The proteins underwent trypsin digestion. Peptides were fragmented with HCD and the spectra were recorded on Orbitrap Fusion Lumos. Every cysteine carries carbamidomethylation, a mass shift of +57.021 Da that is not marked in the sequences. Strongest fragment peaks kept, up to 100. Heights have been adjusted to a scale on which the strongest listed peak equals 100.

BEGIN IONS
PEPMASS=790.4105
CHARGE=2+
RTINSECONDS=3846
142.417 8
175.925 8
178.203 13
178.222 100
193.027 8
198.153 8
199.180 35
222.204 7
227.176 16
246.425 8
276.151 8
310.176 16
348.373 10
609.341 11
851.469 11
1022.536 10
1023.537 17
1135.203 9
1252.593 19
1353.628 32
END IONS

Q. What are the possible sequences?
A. LLTDDGNK(+114.04)WLYK
ID confidence: confident, 99%

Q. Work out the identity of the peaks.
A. y2 (310.18); y4 (609.34); y5 (851.47); y7 (1022.54); y9 (1252.59); y10 (1353.63); b2 (227.18); a2 (199.18)